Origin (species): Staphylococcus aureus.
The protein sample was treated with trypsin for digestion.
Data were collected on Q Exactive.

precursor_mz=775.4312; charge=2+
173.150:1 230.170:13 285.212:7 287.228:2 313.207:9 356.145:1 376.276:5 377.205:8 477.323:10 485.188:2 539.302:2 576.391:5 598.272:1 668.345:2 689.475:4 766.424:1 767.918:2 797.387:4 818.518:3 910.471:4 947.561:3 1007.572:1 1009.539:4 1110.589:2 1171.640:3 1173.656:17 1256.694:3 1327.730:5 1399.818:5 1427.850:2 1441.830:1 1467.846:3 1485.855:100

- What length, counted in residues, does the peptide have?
  Peptide length = 9 residues.

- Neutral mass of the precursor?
  1548.848 Da, the result of (m/z minus 1.00728) times 2.

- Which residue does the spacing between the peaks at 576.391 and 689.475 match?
  The gap comes to 113.084. The residue that fits is leucine or isoleucine (L/I), residue mass 113.084.

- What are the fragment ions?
  y8: 1173.66
intact tag: 230.17
y2: 477.32
b1: 377.21
y1: 376.28
y3: 576.39
b7-CH4SO: 1009.54
b6-CH4SO: 910.47
y4: 689.48
b5-CH4SO: 797.39
y6: 947.56
y5: 818.52
b4-CH4SO: 668.35
b3-CH4SO: 539.30
b8-CH4SO: 1110.59
internal PEEE: 485.19
internal PEEEL: 598.27
internal PEE: 356.15
prec-H2O 2+: 766.42

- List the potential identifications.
  [TMT6plex]-M[Oxidation]PEEELVTK[TMT6plex]
Match confidence: 0.99

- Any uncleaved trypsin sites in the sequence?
  Zero missed sites.